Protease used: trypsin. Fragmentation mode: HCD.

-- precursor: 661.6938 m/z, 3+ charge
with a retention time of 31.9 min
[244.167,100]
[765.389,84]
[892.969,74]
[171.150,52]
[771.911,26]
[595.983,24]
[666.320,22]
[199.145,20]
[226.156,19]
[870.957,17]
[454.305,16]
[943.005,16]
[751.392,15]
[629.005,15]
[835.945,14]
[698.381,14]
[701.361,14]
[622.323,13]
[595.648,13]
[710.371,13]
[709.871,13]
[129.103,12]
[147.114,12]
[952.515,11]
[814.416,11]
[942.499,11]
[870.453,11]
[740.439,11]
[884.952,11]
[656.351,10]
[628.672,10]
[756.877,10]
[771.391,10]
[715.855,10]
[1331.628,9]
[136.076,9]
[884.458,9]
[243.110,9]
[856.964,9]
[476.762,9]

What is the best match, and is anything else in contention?
1. VVNQFARHYQTGQPLPK [99%]

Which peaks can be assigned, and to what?
147.11,y1
244.17,y2
454.31,y4
740.44,y7
698.38,y12²⁺
771.91,y13²⁺
835.95,y14²⁺
892.97,y15²⁺
595.65,y15³⁺
942.50,y16²⁺
628.67,y16³⁺
199.15,b2
952.52,b8
476.76,b8²⁺
622.32,b10²⁺
701.36,b12²⁺
765.39,b13²⁺
870.45,b15²⁺
129.10,y1-H2O
226.16,y2-H2O
884.46,y15-NH3²⁺
756.88,b13-NH3²⁺
171.15,a2
243.11,internal NQ
136.08,imm Y
595.98,y15³⁺ isotope
629.01,y16³⁺ isotope
870.96,b15²⁺ isotope
943.01,y16²⁺ isotope